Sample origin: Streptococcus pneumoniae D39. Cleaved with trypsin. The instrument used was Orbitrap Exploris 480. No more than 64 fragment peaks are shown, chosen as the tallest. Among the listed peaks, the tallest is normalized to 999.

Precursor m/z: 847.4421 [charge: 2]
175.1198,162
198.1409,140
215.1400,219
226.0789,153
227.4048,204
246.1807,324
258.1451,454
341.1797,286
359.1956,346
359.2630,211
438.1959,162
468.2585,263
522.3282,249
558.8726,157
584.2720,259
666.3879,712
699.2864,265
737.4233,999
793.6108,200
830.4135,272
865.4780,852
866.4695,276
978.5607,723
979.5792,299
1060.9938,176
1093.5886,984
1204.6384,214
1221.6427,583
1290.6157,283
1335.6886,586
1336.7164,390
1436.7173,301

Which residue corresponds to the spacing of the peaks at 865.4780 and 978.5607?
The distance between the peaks is 113.0827, which fits the residue mass of leucine or isoleucine (L/I), 113.0841.

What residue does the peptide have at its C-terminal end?
Lysine (K)

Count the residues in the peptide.
Residue count: 16.

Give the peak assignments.
  246.1807 y2 +VK
  359.2630 y3 +L
  522.3282 y4 +Y
  666.3879 y6 +GS
  737.4233 y7 +A
  865.4780 y8 +Q
  978.5607 y9 +L
  1093.5886 y10 +D
  1221.6427 y11 +Q
  1335.6886 y12 +N
  258.1451 b3 +SGL
  359.1956 b4 +T
  341.1797 b4-H2O
  584.2720 b6-NH3
  699.2864 b7-NH3
  215.1400 LT internal

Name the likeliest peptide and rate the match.
SGLTNQDLQAGSYLVK (0.99)

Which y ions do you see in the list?
y2, y3, y4, y6, y7, y8, y9, y10, y11 and y12.

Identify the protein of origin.
Capsular polysaccharide biosynthesis protein CpsC (cps2C, Q9ZII7), residues 65 to 80.

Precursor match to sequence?
The m/z calculates to 847.4414, so the error is +0.8 ppm.